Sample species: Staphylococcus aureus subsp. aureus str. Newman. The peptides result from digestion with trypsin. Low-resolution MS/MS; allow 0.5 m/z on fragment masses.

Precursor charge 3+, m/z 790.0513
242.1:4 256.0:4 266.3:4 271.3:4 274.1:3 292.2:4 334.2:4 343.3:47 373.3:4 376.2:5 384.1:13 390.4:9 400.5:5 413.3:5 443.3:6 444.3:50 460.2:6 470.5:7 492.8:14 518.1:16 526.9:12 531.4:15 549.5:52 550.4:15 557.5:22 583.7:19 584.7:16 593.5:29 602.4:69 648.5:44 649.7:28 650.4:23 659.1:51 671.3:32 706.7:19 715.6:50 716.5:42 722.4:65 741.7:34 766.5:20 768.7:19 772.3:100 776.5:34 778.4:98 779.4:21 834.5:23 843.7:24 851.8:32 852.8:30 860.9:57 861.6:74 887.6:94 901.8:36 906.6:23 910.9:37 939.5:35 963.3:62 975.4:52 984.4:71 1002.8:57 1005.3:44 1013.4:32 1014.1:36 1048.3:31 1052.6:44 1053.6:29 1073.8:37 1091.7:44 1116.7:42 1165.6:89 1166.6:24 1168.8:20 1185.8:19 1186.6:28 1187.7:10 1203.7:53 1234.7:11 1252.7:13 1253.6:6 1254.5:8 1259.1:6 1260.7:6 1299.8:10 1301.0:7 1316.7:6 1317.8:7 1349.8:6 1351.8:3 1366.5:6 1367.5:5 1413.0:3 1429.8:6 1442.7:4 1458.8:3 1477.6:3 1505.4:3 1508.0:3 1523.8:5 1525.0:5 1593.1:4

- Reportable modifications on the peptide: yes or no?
  The answer is yes: a heavy SILAC label on K21.

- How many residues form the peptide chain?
  21 residues in total.

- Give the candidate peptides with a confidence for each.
  DASQFVQYLLSNDTDNLTTSK[Label:13C(6)15N(2)]
Match probability: 0.99

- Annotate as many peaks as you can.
  * 887.6 = y8
* 1165.6 = b10
* 984.4 = y17²⁺
* 602.4 = y11²⁺
* 963.3 = b17²⁺
* 860.9 = y15²⁺
* 1002.8 = y9
* 1203.7 = y11
* 659.1 = y12²⁺
* 444.3 = y4
* 715.6 = y13²⁺
* 343.3 = y3
* 648.5 = b6
* 1091.7 = y19²⁺
* 1052.6 = b9
* 1116.7 = y10
* 910.9 = y16²⁺
* 939.5 = b8
* 741.7 = b13²⁺
* 776.5 = b7
* 1013.4 = b18²⁺
* 1048.3 = y18²⁺
* 593.5 = y11-H2O²⁺
* 1053.6 = b9 M+1
* 1186.6 = y11-NH3
* 1166.6 = b10 M+1
* 906.6 = b16²⁺
* 557.5 = y5
* 583.7 = b10²⁺
* 706.7 = y13-H2O²⁺
* 531.4 = b5-H2O
* 1252.7 = b11
* 526.9 = b9²⁺
* 1234.7 = b11-H2O
* 1187.7 = y11-NH3 M+1
* 1429.8 = y13
* 1316.7 = y12
* 1349.8 = b12-NH3
* 1253.6 = b11 M+1
* 242.1 = y2

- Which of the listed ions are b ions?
  b6, b7, b8, b9, b10, b11, b13, b16, b17 and b18.

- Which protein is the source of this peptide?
  Aminomethyltransferase (gcvT, A6QH81), residues 64 to 84.

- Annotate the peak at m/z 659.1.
  For m/z 659.1, the assignment is y12²⁺: the last 12 residues (LSNDTDNLTTSK), charge 2+.